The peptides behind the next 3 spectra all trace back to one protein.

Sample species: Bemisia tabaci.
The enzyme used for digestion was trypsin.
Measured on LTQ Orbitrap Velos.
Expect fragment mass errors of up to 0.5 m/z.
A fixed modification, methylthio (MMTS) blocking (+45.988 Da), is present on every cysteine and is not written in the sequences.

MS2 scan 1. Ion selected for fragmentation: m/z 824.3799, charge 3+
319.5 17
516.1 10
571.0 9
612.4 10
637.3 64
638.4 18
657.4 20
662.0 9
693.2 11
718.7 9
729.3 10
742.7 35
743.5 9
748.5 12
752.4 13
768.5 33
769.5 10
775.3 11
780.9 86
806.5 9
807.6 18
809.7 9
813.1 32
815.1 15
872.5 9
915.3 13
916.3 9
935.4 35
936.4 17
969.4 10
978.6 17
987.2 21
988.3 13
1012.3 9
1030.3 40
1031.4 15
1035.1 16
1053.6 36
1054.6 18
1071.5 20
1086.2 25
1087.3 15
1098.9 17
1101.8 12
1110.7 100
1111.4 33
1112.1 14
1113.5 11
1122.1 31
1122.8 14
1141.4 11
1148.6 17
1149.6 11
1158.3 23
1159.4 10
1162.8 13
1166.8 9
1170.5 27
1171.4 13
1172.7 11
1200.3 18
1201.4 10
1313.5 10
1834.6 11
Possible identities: {"MPTGENVEEVNLQDYDPHQQK": 0.99}
Explained peaks: b5 at 516.1, y5 at 637.3, y5 iso1 at 638.4, b12++ at 657.4, y11++ at 693.2, b7 at 729.3, y12++ at 742.7, y19+++ at 748.5, y20+++ at 780.9, y13++ at 807.6, y7 at 915.3, y7 iso1 at 916.3, y16++ at 978.6, b9 at 987.2, b9 iso1 at 988.3, y8-H2O at 1012.3, y8 at 1030.3, y8 iso1 at 1031.4, b18++ at 1035.1, y18++ at 1071.5, b10 at 1086.2, b10 iso1 at 1087.3, b19++ at 1098.9, y19++ at 1122.1, y9-NH3 at 1141.4, y9 at 1158.3, y9 iso1 at 1159.4, b20++ at 1162.8, y20++ at 1170.5, b11 at 1200.3, b11 iso1 at 1201.4, b12 at 1313.5, b16 at 1834.6

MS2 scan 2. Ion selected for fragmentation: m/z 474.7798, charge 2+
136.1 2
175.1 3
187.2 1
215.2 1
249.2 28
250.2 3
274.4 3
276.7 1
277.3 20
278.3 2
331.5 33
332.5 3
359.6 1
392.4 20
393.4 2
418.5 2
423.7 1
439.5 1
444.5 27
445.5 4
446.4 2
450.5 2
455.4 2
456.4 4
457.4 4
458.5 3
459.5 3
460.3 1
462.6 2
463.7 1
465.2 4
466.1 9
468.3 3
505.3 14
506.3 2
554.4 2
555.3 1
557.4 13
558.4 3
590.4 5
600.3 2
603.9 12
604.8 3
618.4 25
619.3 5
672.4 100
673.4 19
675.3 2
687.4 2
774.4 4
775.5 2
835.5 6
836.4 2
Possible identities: {"LYDILGVR": 0.99}
Explained peaks: y1 at 175.1, a2 at 249.2, y2 at 274.4, b2 at 277.3, y4 at 444.5, y4 iso1 at 445.5, precursor-H2O++ at 466.1, b4 at 505.3, b4 iso1 at 506.3, y5 at 557.4, y5 iso1 at 558.4, a5 at 590.4, b5 at 618.4, b5 iso1 at 619.3, y6 at 672.4, y6 iso1 at 673.4, b6 at 675.3, b7 at 774.4, b7 iso1 at 775.5, y7 at 835.5, y7 iso1 at 836.4

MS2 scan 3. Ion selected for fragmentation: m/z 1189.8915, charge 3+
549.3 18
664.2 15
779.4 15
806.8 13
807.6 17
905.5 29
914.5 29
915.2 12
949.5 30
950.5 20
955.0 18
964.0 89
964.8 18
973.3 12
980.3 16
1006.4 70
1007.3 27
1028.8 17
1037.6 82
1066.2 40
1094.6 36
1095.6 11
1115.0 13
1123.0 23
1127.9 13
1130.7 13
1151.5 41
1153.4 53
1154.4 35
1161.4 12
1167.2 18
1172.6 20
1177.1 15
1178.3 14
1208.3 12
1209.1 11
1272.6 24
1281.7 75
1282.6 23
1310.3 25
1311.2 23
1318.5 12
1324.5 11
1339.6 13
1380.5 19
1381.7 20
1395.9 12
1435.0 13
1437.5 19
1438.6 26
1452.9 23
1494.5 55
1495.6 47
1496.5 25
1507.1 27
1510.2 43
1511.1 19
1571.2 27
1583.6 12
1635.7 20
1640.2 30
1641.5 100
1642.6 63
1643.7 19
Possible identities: {"GLQEGAGSHAASHDFFSQVFGGGGLFGGLDDFLGGR": 0.99}
Explained peaks: y5 at 549.3, y6 at 664.2, y7 at 779.4, b16++ at 806.8, b18++ at 914.5, y9 at 949.5, y9 iso1 at 950.5, b19-H2O++ at 955.0, b19++ at 964.0, y10 at 1006.4, y10 iso1 at 1007.3, b20++ at 1037.6, b21++ or b12 at 1066.2, b22++ at 1094.6, b23++ at 1123.0, b24++ at 1151.5, y11 at 1153.4, y11 iso1 at 1154.4, b25++ at 1208.3, b26-H2O++ at 1272.6, b26++ at 1281.7, b27++ at 1310.3, b14 at 1318.5, y14 at 1380.5, y28++ at 1435.0, y15 at 1437.5, b30++ at 1452.9, y16 at 1494.5, y16 iso1 at 1495.6, y30++ at 1507.1, b31++ at 1510.2, b32++ at 1583.6, b33++ at 1640.2, y17 at 1641.5, y17 iso1 at 1642.6

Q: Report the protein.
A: Uncharacterized protein (BEMITA_LOCUS415, A0A9P0A052).

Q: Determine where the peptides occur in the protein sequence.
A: LYDILGVR (6-13), GLQEGAGSHAASHDFFSQVFGGGGLFGGLDDFLGGR (70-105), MPTGENVEEVNLQDYDPHQQK (359-379).

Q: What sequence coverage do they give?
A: In residues: 65 of 406, or 16%.